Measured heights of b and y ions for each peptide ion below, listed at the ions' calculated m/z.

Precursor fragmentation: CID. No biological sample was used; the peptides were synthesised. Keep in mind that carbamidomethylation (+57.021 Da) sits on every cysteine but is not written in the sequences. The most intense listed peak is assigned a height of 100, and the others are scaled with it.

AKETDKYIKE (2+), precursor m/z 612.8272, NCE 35
200.139(6%) "b2";
276.155(14%) "y2";
329.182(7%) "b3";
337.179(2%) "b6++";
389.239(4%) "y3";
398.216(1%) "y6++";
418.711(2%) "b7++";
430.230(2%) "b4";
448.740(2%) "y7++";
475.253(5%) "b8++";
513.261(8%) "y8++";
539.301(100%) "b9++";
545.257(19%) "b5";
552.303(8%) "y4";
577.309(13%) "y9++";
673.352(8%) "b6";
680.398(23%) "y5";
795.425(7%) "y6";
836.415(19%) "b7";
896.472(19%) "y7";
949.499(65%) "b8";
1025.515(29%) "y8";
1077.594(4%) "b9"

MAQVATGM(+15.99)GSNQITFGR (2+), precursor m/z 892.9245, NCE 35
331.143(16%) "b3";
379.209(29%) "y3";
430.212(16%) "b4";
480.257(100%) "y4";
501.249(18%) "b5";
592.280(3%) "y11++";
593.341(35%) "y5";
602.297(16%) "b6";
642.804(5%) "y12++";
659.318(5%) "b7";
678.322(3%) "y13++";
721.399(20%) "y6";
727.856(13%) "y14++";
791.886(30%) "y15++";
806.354(26%) "b8";
827.404(4%) "y16++";
835.442(27%) "y7";
863.375(10%) "b9";
922.474(19%) "y8";
950.407(10%) "b10";
979.496(60%) "y9";
1064.450(10%) "b11";
1126.531(27%) "y10";
1183.552(85%) "y11";
1192.509(18%) "b12";
1284.600(91%) "y12";
1305.593(68%) "b13";
1355.637(69%) "y13";
1406.640(29%) "b14";
1454.706(17%) "y14";
1553.709(26%) "b15";
1610.730(6%) "b16"

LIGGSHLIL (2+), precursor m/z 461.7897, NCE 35
227.175(33%) "b2";
245.186(4%) "y2";
283.158(4%) "b6++";
284.197(3%) "b3";
339.700(6%) "b7++";
348.706(7%) "y7++";
358.270(2%) "y3";
396.242(29%) "b8++";
405.248(8%) "y8++";
428.250(2%) "b5";
565.309(8%) "b6";
582.361(1%) "y5";
639.382(3%) "y6";
678.393(12%) "b7";
696.404(100%) "y7";
791.477(21%) "b8";
809.488(3%) "y8"

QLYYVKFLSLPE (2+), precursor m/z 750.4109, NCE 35
242.150(2%) "b2";
245.113(62%) "y2";
358.197(10%) "y3";
405.213(7%) "b3";
445.229(7%) "y4";
471.758(2%) "b7++";
528.300(2%) "b8++";
548.308(2%) "y9++";
558.313(5%) "y5";
568.277(10%) "b4";
571.816(2%) "b9++";
628.358(5%) "b10++";
667.345(23%) "b5";
676.884(34%) "b11++";
686.382(9%) "y11++";
705.382(16%) "y6";
795.440(6%) "b6";
833.477(24%) "y7";
932.545(16%) "y8";
942.508(5%) "b7";
1055.592(29%) "b8";
1095.609(14%) "y9";
1142.625(10%) "b9";
1255.708(100%) "b10";
1258.672(19%) "y10";
1352.761(1%) "b11"